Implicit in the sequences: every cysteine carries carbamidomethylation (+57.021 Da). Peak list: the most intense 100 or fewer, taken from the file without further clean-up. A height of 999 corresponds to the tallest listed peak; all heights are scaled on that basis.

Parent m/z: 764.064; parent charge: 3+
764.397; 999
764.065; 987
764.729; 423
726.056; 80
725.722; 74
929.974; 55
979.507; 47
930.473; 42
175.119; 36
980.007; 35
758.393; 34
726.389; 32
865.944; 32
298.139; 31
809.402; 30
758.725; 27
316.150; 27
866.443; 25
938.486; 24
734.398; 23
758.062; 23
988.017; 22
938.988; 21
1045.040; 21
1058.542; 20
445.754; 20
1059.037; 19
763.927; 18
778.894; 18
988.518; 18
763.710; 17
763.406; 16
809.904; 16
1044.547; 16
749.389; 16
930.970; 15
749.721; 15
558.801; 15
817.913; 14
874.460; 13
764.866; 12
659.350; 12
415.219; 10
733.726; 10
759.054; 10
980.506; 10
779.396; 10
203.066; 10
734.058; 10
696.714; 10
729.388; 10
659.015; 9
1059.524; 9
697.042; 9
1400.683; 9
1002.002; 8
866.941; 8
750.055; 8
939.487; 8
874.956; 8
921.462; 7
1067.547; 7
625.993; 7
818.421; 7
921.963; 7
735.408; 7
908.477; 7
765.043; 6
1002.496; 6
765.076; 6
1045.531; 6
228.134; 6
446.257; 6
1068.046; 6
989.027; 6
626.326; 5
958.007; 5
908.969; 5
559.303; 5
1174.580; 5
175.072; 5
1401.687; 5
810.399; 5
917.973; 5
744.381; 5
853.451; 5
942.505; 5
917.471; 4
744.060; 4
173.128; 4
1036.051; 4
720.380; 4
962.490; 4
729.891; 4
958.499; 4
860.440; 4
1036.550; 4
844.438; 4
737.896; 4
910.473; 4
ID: DSIVQLCTTRPERPMAFLR
Certainty: firm, 99%
Lower-ranked matches: -
Elemental formula: C98H164N30O29S2 | Monoisotopic mass: 2289.1722 Da | Backbone bonds with an ion: 12 of 18 | Taxon: Mus musculus | Measured neutral mass: 2289.170 Da
Assignments:
a2 175.072
y1 175.119
b2 203.066
int. VQ 228.134
b3-H2O 298.139
b3 316.150
b4 415.219
y7 2+ 445.754
y7 2+ isotope 446.257
y9 2+ 558.801
y9 2+ isotope 559.303
y16 3+ 659.015
y16 3+ isotope 659.350
y17 3+ 696.714
y17 3+ isotope 697.042
y18 3+ 725.722
y18 3+ isotope 726.056
y18 3+ 2nd isotope 726.389
y12-NH3 2+ 729.388
y12-NH3 2+ isotope 729.891
y6 734.398
y6 isotope 735.408
y12 2+ 737.896
parent-H2O 3+ 758.062
parent-H2O 3+ isotope 758.393
parent-H2O 3+ 2nd isotope 758.725
parent-H2O 3+ 3rd isotope 759.054
parent 3+ 764.065
parent 3+ isotope 764.397
parent 3+ 2nd isotope 764.729
b13 2+ 778.894
b13 2+ isotope 779.396
y13-NH3 2+ 809.402
y13-NH3 2+ isotope 809.904
y13-NH3 2+ 2nd isotope 810.399
y13 2+ 817.913
y13 2+ isotope 818.421
y14-NH3 2+ 865.944
y14-NH3 2+ isotope 866.443
y14-NH3 2+ 2nd isotope 866.941
y14 2+ 874.460
y14 2+ isotope 874.956
y15-NH3 2+ 929.974
y15-NH3 2+ isotope 930.473
y15-NH3 2+ 2nd isotope 930.970
y15 2+ 938.486
y15 2+ isotope 938.988
y15 2+ 2nd isotope 939.487
y16-NH3 2+ 979.507
y16-NH3 2+ isotope 980.007
y16-NH3 2+ 2nd isotope 980.506
y16 2+ 988.017
y16 2+ isotope 988.518
y16 2+ 2nd isotope 989.027
b17 2+ 1002.002
b17 2+ isotope 1002.496
y17-NH3 2+ 1036.051
y17-NH3 2+ isotope 1036.550
y17 2+ 1044.547
y17 2+ isotope 1045.040
b18 2+ 1058.542
b18 2+ isotope 1059.037
b10 1174.580
b12 1400.683
b12 isotope 1401.687

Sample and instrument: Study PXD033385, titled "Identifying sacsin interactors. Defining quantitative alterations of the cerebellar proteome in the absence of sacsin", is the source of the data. The study covers Homo sapiens and Mus musculus. Sample details: strain: C57BL/6; material: cerebellum; genotype: Sacs knockout; extract: whole tissue lysate (8 M urea); method: Orbitrap Exploris 480. The digest was prepared with trypsin. The spectra were recorded with HCD fragmentation.